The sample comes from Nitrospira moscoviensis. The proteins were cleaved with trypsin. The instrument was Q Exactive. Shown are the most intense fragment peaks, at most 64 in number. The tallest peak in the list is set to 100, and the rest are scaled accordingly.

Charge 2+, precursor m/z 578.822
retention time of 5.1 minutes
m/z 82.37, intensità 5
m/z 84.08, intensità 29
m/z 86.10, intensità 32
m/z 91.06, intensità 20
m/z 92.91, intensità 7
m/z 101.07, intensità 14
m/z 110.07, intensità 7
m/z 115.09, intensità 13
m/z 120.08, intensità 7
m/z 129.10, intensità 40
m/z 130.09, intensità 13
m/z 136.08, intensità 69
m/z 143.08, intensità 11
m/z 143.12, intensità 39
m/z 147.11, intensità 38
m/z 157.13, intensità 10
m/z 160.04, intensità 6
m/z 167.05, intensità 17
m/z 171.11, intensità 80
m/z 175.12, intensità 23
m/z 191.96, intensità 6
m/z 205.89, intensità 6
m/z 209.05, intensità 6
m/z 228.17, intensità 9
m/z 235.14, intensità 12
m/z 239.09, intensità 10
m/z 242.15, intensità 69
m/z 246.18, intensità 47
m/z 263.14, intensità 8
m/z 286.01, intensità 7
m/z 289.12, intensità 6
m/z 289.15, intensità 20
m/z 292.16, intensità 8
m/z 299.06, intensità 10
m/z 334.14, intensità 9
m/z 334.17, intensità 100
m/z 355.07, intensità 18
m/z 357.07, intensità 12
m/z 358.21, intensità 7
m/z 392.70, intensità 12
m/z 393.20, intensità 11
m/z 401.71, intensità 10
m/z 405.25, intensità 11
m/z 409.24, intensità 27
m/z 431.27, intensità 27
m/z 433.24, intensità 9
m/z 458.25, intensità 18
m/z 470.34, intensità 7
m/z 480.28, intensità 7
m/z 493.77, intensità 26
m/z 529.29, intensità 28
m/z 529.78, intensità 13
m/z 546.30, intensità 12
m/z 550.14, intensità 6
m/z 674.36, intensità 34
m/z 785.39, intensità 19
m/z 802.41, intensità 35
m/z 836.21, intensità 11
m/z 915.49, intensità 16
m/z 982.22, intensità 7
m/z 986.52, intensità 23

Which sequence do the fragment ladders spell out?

The precursor, m/z 578.822 with charge state 2+, has neutral mass 1155.629 Da.

Take water plus a proton (19.018) as the start and read the y series from the C-terminus:
y1 175.12: +156.10 = R
y3 431.27: +256.15 = tentatively K + Q, order unknown
y4 546.30: +115.03 = D
y5 674.36: +128.06 = Q
y6 802.41: +128.05 = Q
y7 915.49: +113.08 = L/I
y8 986.52: +71.03 = A
Final y -> MH+: 170.12 = tentatively A + V, or G + L/I, order unknown

Reading the b ions from the N-terminus, with a proton (1.007) as the start:
b2 171.11: +170.10 = tentatively A + V, or G + L/I, order unknown
b3 242.15: +71.04 = A

Combined: <170.10>ALQQD<256.15>R. These steps give only the mass of each gap. Any L could be I.

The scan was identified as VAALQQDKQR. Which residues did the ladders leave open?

VA weighs 170.106, for the gap of 170.10.
KQ weighs 256.154, for the gap of 256.15.
The peptide's calculated mass is 1155.636 Da.

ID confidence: 99%
Fragment matches:
| m/z | ion |
|---|---|
| 175.12 | y1 +R |
| 431.27 | y3 +KQ |
| 546.30 | y4 +D |
| 674.36 | y5 +Q |
| 802.41 | y6 +Q |
| 401.71 | y6^2 |
| 915.49 | y7 +L |
| 458.25 | y7^2 |
| 986.52 | y8 +A |
| 493.77 | y8^2 |
| 529.29 | y9^2 +A |
| 171.11 | b2 +VA |
| 242.15 | b3 +A |
| 785.39 | y6-NH3 |
| 392.70 | y6-H2O^2 |
| 393.20 | y6-NH3^2 |
| 143.12 | a2 |
| 115.09 | int(AA-CO) |
| 143.08 | int(AA) |
| 84.08 | imm K-NH3 |
| 86.10 | imm L/I |
| 101.07 | imm Q |